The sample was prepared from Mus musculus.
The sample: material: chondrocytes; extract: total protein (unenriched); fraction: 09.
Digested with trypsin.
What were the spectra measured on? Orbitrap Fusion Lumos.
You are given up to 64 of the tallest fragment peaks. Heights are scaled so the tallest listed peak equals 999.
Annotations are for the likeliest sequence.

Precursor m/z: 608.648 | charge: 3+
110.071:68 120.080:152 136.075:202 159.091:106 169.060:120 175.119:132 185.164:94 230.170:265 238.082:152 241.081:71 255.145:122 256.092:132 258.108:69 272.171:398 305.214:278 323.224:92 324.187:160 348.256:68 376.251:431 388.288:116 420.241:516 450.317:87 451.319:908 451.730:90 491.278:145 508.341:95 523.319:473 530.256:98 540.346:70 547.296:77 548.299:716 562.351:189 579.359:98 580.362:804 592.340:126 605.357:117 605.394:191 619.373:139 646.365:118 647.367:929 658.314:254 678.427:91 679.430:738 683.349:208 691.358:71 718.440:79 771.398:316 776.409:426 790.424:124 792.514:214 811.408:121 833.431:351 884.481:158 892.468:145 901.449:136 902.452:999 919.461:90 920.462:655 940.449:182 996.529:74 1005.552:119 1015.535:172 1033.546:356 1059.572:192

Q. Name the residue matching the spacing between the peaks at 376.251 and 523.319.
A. The difference is 147.068, which corresponds to phenylalanine (F), residue mass 147.068.

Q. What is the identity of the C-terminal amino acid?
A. R (arginine).

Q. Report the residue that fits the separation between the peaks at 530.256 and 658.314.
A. Observed difference: 128.058. Matching residue: glutamine (Q). Residue mass: 128.059.

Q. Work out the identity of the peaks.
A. y1+ = 175.119, y2+ = 272.171, y4+ = 530.256, y5+ = 658.314, y6+ = 771.398, y7+ = 884.481, b1+ = 376.251, b2+ = 523.319, b3+ = 683.349, b4+ = 811.408, b5+ = 940.449, y2-NH3+ = 255.145, a1+ = 348.256, F immonium = 120.080, cleaved tag = 305.214

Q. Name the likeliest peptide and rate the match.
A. [TMTpro]-AFC[Carbamidomethyl]QELLQEEPR (99%)

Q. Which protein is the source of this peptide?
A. Retinol dehydrogenase 14 (Rdh14, Q9ERI6), residues 122 to 133.

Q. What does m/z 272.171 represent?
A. That's y2+ at m/z 272.171, in other words the last 2 residues (PR), charge 1+.

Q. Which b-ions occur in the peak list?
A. b1, b2, b3, b4 and b5.